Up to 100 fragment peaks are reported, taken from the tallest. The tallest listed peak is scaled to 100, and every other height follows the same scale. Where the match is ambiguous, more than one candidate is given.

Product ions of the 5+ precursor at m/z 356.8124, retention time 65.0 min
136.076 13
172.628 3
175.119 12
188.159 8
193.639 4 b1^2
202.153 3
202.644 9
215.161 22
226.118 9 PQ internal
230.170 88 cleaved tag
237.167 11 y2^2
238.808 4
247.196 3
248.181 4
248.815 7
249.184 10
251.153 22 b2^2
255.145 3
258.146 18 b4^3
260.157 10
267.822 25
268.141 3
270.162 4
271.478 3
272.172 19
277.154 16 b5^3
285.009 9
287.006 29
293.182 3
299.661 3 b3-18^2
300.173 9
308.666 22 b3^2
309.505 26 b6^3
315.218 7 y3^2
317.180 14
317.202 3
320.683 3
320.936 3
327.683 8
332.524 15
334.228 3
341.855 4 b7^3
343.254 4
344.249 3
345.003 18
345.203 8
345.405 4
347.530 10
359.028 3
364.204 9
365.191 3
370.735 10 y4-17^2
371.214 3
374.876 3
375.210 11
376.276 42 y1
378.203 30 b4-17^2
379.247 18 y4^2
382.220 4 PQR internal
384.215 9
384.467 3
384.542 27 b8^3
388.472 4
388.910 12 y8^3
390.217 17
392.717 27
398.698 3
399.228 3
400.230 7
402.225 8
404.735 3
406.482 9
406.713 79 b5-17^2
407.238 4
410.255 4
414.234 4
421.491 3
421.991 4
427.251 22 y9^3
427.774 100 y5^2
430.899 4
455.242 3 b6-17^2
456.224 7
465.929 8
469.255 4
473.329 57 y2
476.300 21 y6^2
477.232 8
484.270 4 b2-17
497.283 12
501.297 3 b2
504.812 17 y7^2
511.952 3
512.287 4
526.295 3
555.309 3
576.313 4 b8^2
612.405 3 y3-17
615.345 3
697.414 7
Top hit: (tmt)-RDDRGPPQRPK(tmt) (confidence 99%)
Modifications: a TMT 6/10/11-plex tag on the N-terminus and a TMT 6/10/11-plex tag on K11
Calculated monoisotopic mass: 1779.0269 Da
Precursor error: -0.7 ppm
Explained intensity: 57%
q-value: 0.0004
Precursor neutral mass: 1779.026 Da
Order not shown by the fragments: none

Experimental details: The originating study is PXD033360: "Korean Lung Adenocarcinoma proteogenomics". Biological source: Homo sapiens. Sample conditions: material: lung tissue; clinical group: never-smoker lung adenocarcinoma without EGFR or ALK alteration; extract: tryptic peptides, high-pH reversed-phase fraction, global proteome; fraction: 11. Proteins were subjected to digestion with trypsin. These are HCD spectra acquired on Q Exactive.